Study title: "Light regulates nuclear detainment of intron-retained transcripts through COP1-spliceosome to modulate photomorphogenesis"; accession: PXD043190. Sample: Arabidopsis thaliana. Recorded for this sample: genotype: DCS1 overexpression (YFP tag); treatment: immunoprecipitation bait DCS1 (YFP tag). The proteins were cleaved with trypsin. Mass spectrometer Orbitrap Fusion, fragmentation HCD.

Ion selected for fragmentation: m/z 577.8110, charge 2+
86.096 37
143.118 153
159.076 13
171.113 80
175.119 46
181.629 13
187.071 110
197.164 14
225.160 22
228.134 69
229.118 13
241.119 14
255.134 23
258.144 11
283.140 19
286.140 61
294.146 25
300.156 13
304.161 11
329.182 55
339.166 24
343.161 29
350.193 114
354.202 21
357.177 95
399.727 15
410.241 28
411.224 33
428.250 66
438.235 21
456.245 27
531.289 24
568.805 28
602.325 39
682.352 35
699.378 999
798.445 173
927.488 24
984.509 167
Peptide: GLGEVPANLER
Assignment confidence: almost certain
Alternatives: n/a
Modified residues: none
Chemical formula: C49H83N15O17
Monoisotopic mass: 1153.6091 Da
Precursor mass error: -1.5 ppm
Bonds covered: 8 of 10
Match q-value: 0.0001
Protein match: Chlorophyll a-b binding protein 6, chloroplastic (LHCA1, Q01667)
Residues: 72-82
Taxon: Arabidopsis thaliana
Neutral mass: 1153.607 Da
Specificity: one end was not made by the enzyme
Order not fixed by the main ion series: G1-L2, N8-L9
Fragment assignments: 175.12 is y1, 304.16 is y2, 531.29 is y4, 602.33 is y5, 699.38 is y6, 350.19 is y6²⁺, 798.45 is y7, 399.73 is y7²⁺, 927.49 is y8, 984.51 is y9, 171.11 is b2, 228.13 is b3, 357.18 is b4, 456.25 is b5, 682.35 is y6-NH3, 339.17 is b4-H2O, 438.24 is b5-H2O, 143.12 is a2, 329.18 is a4, 428.25 is a5, 568.81 is parent-H2O²⁺, 159.08 is internal GE-CO, 187.07 is internal GE, 229.12 is internal EV, 283.14 is internal PAN, 286.14 is internal GEV, 300.16 is internal LGE, 86.10 is imm(L/I)